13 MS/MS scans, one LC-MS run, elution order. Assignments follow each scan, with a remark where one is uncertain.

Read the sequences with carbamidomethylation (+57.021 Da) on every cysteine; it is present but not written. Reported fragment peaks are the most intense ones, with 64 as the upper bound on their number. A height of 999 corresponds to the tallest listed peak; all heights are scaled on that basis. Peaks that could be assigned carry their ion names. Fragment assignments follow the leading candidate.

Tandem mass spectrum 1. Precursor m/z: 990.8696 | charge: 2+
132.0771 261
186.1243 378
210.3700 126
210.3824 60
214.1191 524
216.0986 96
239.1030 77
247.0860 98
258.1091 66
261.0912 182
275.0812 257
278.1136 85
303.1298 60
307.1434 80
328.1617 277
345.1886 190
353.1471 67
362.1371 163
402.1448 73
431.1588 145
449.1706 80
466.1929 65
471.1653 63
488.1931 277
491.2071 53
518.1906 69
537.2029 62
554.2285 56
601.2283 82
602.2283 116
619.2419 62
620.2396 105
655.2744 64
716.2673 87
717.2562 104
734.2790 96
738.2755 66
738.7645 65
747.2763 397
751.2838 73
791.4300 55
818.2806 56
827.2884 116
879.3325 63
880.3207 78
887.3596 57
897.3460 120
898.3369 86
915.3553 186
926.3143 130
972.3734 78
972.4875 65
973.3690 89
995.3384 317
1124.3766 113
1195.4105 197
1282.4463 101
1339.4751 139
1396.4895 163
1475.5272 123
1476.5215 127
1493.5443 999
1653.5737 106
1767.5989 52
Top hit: no confident match

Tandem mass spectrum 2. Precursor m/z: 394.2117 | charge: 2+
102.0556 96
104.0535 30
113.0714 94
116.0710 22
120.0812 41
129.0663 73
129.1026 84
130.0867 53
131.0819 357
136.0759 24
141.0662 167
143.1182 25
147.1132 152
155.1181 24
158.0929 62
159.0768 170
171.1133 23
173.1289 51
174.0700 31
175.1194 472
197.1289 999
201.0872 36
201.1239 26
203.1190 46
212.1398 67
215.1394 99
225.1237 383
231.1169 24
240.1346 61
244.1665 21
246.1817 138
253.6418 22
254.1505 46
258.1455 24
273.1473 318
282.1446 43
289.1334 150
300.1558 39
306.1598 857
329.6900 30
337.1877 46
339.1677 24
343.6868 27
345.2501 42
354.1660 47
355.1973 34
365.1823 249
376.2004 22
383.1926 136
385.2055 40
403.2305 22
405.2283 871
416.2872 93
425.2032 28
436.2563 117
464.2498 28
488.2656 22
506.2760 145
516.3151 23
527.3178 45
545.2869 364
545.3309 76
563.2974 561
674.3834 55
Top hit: unknown

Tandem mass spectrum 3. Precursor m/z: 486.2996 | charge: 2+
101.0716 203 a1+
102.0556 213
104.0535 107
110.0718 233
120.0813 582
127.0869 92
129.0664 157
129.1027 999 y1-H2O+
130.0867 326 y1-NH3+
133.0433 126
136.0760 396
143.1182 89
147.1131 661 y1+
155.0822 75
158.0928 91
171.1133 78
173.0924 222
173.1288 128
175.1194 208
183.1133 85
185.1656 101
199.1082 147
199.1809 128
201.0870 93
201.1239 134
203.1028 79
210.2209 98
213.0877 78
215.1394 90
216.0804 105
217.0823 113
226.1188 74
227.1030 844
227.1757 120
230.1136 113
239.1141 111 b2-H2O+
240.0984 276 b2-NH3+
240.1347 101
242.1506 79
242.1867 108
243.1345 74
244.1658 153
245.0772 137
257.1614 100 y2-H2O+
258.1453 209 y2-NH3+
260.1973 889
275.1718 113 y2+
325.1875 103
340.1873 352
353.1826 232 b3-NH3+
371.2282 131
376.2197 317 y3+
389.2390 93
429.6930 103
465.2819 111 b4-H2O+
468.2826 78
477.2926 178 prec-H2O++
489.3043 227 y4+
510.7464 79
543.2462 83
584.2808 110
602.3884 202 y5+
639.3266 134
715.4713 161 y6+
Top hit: QQLLITQK
Est. probability: 0.98
Share of listed intensity explained: 36% | From protein: Early endosome antigen 1-like (LOC116303071, A0A6P8IPU7) | Location: 165-172

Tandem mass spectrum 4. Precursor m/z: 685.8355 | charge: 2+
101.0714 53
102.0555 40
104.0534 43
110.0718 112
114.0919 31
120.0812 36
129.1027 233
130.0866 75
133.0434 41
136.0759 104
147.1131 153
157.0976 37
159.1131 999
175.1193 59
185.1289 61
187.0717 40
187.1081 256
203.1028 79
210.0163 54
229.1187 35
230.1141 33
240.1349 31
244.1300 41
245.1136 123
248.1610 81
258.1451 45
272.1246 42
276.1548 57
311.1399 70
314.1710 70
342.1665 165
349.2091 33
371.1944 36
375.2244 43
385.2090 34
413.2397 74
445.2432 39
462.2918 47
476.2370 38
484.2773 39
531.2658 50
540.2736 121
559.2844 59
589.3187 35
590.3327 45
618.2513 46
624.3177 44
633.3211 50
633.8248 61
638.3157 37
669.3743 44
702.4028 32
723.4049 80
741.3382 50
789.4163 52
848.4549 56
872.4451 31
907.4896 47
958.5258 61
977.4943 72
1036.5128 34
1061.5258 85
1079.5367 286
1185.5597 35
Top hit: unidentified

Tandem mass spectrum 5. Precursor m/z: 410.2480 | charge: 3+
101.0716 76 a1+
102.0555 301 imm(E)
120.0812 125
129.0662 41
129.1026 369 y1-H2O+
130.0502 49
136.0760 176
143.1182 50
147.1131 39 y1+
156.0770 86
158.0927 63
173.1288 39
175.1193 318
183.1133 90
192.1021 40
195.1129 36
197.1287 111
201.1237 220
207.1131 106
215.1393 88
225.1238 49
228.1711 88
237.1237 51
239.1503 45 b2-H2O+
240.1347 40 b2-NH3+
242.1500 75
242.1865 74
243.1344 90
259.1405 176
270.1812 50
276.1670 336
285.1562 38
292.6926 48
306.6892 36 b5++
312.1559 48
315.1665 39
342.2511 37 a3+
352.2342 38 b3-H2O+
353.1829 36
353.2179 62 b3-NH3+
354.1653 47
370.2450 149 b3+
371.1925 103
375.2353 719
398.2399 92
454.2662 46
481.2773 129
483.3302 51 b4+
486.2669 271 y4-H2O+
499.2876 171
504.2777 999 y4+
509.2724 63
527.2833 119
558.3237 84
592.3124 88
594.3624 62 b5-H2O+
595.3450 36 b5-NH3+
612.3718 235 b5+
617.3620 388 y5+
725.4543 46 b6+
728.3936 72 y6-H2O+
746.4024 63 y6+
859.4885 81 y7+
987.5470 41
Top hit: QKLLELDNKK
Est. probability: 0.40
Not ruled out: QKLLEDLNKK (prob. 0.35)

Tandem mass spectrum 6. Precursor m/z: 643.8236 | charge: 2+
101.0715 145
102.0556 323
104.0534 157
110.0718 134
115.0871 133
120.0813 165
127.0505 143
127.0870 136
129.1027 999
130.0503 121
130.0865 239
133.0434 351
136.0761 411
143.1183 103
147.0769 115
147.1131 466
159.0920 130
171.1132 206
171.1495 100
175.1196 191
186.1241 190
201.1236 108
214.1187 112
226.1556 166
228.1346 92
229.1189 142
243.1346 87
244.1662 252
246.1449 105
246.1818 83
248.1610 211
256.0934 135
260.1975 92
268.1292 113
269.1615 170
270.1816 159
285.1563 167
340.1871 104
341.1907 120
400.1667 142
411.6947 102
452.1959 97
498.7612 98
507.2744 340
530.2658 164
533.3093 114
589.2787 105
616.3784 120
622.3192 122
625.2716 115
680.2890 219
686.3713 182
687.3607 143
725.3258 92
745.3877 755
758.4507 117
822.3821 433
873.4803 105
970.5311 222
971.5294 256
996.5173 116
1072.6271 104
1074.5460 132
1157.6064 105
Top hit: unknown

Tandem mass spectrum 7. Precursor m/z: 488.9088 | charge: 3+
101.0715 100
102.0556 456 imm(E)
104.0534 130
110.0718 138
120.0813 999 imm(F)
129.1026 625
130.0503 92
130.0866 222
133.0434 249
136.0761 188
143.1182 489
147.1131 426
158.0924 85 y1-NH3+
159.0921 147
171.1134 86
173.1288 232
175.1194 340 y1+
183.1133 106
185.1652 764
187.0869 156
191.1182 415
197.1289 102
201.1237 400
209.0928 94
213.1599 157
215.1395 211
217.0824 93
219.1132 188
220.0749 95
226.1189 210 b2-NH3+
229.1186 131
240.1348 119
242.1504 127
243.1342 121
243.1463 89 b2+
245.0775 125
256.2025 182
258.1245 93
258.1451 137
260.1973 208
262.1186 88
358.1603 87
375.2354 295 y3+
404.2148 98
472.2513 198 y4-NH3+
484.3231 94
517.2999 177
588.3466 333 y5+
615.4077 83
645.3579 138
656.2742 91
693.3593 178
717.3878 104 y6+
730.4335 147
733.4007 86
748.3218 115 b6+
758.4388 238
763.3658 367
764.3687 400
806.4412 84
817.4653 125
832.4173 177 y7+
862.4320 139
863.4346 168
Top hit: NKNFEDEVNSLR
Est. probability: 0.95
Share of listed intensity explained: 26% | From protein: GRIP and coiled-coil domain-containing protein 2-like (LOC116301995, A0A6P8IJG5) | Location: 999-1010

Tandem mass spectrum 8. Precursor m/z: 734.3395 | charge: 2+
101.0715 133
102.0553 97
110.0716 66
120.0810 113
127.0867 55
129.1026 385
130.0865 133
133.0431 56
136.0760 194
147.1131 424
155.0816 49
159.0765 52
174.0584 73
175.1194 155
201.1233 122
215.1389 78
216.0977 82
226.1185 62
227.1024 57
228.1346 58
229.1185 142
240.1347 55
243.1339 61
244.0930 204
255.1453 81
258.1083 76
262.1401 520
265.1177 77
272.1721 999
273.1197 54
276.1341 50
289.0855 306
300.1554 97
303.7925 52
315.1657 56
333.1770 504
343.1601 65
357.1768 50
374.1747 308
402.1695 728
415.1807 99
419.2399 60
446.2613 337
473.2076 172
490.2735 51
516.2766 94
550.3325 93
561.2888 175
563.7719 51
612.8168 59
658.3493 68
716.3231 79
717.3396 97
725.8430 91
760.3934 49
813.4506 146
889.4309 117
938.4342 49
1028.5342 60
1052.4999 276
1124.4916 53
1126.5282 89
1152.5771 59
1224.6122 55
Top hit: none found

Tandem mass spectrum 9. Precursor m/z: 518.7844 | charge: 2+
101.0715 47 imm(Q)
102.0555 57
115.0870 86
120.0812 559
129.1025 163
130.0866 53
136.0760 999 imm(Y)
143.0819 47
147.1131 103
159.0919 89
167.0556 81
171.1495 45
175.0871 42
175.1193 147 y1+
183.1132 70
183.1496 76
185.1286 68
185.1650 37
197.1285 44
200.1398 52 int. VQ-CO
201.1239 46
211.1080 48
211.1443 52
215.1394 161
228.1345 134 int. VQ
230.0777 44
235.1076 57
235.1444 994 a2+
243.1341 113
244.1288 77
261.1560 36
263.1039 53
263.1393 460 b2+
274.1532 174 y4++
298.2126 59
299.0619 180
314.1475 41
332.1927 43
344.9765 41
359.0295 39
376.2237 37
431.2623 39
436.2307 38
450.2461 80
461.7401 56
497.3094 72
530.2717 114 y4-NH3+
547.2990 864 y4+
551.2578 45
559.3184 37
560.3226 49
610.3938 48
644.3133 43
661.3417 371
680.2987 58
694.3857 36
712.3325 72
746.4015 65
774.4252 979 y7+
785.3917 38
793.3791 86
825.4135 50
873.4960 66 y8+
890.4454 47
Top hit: YVGAVQMLR
Est. probability: 0.25

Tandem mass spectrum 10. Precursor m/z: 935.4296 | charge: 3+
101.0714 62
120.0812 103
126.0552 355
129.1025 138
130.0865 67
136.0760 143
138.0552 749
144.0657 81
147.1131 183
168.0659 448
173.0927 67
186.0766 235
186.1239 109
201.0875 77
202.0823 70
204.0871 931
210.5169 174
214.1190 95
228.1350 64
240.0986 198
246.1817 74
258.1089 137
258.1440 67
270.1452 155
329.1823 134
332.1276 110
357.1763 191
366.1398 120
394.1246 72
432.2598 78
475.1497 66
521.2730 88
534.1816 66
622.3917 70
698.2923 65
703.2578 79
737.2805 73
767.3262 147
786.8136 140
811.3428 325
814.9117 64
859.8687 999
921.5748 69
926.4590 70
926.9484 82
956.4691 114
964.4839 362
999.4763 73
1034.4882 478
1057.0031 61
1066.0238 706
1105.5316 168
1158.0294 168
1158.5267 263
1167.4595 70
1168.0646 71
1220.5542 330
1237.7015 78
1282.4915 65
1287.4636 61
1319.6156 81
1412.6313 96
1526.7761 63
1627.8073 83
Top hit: no reliable match

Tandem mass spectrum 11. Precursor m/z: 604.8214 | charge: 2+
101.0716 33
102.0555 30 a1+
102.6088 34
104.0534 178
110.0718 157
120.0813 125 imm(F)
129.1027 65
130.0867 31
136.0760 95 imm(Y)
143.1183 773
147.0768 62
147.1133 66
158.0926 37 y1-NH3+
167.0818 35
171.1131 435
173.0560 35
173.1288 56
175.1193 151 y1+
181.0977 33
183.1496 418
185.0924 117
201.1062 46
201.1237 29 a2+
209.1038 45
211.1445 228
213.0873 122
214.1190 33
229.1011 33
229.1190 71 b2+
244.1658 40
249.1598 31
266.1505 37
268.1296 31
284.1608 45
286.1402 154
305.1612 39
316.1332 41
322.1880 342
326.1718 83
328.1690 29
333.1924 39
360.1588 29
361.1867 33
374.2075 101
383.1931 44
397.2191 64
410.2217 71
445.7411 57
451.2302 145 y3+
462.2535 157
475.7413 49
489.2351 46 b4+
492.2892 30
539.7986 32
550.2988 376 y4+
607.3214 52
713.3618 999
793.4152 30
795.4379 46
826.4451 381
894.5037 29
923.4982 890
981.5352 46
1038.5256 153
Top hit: EVYPAVVFER
Est. probability: 0.45

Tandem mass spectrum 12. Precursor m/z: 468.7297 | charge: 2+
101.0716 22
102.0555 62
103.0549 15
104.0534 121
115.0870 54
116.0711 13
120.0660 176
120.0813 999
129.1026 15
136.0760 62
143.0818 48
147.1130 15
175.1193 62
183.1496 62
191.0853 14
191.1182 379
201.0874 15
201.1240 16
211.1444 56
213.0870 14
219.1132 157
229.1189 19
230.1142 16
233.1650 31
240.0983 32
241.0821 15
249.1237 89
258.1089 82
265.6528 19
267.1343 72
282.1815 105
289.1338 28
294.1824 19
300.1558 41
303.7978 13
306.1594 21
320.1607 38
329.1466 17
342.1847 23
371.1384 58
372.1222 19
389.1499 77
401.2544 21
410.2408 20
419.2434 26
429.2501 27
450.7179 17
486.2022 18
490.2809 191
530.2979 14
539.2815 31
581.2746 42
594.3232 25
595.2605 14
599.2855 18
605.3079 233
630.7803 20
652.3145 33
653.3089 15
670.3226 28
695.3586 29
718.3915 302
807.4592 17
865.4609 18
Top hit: none found

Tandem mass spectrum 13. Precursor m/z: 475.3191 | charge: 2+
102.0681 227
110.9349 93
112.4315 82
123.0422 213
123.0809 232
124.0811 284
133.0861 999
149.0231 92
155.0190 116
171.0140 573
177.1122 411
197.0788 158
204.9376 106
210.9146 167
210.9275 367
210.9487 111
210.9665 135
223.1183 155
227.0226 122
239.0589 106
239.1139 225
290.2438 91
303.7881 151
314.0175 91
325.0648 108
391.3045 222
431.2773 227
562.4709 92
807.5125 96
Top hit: none found

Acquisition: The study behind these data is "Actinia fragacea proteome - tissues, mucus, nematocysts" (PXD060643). The sample was obtained from Actinia fragacea. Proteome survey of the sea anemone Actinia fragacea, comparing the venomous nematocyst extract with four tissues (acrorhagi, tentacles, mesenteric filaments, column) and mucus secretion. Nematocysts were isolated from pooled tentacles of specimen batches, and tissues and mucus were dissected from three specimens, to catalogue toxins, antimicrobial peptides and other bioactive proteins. Experimental condition: extract: SDT buffer protein extract, trypsin digest. Proteolysis was carried out with trypsin. Instrument: Q Exactive HF; fragmentation: HCD.